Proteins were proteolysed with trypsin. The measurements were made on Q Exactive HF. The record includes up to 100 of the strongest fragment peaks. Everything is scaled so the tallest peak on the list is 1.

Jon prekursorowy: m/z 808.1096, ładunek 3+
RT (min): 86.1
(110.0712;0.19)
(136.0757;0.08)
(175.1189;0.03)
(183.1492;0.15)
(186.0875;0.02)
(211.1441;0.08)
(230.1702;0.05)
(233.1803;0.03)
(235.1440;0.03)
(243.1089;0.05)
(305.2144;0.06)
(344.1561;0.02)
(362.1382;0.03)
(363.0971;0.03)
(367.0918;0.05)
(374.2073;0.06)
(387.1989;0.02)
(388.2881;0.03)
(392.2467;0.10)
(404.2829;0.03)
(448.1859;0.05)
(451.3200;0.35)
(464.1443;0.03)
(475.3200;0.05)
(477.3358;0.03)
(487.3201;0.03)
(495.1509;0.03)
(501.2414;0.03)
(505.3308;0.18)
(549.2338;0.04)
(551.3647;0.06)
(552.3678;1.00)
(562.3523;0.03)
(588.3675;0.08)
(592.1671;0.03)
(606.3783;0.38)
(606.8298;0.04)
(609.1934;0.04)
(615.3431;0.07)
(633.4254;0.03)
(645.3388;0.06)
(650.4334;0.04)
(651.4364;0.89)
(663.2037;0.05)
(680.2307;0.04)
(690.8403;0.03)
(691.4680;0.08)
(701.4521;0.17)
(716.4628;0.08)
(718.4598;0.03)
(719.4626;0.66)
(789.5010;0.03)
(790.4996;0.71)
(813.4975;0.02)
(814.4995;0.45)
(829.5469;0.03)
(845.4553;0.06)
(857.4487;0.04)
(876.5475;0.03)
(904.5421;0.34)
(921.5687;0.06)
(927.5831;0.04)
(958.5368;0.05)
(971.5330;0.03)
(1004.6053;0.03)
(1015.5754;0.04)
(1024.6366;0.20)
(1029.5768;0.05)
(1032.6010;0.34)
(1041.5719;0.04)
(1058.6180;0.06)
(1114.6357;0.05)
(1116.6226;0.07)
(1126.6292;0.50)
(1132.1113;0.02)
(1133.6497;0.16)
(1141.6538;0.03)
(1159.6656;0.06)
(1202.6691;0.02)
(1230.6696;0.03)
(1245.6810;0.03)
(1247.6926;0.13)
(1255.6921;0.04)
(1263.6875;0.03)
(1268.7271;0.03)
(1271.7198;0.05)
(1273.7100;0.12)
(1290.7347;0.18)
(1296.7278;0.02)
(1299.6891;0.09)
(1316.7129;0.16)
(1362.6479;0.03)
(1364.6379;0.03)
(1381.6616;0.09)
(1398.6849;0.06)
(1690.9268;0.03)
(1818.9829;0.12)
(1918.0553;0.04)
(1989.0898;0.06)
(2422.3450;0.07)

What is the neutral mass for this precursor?
Evaluating 3 × (m/z − 1.00728) gives 2421.307 Da.

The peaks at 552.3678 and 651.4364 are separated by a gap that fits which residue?
The spacing of 99.0686 matches valine (V), whose residue mass is 99.0684.

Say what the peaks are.
Y immonium = 136.0757 | PL-28 internal = 183.1492 | AN internal = 186.0875 | PL internal = 211.1441 | NQ internal = 243.1089 | tag ion = 305.2144 | NQT internal = 344.1561 | C[Trioxidation]PL internal = 362.1382 | NC[Trioxidation]P internal = 363.0971 | TNC[Trioxidation] internal = 367.0918 | PLY internal = 374.2073 | b1 = 392.2467 | y1 = 451.3200 | TNC[Trioxidation]P internal = 464.1443 | a2 = 477.3358 | b2-18 = 487.3201 | QTNC[Trioxidation] internal = 495.1509 | b2 = 505.3308 | y2 = 552.3678 | b3-18 = 588.3675 | b3 = 606.3783 | y3-18 = 633.4254 | y8^2 = 645.3388 | y3 = 651.4364 | a4 = 691.4680 | b4-18 = 701.4521 | b4 = 719.4626 | b5 = 790.4996 | y4 = 814.4995 | a6 = 876.5475 | b6 = 904.5421 | y5 = 927.5831 | a7 = 1004.6053 | b7-17 = 1015.5754 | y6 = 1024.6366 | b7 = 1032.6010 | b8-17 = 1116.6226 | b8 = 1133.6497 | b9-17 = 1230.6696 | b9 = 1247.6926 | b10-17 = 1381.6616 | b10 = 1398.6849

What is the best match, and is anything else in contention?
[TMTpro]-SITIANQTNC[Trioxidation]PLYVTK[TMTpro]
How sure: 90%

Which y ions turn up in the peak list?
y1, y2, y3, y4, y5, y6 and y8.

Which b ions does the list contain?
b1, b2, b3, b4, b5, b6, b7, b8, b9 and b10.

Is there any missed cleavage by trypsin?
None were missed.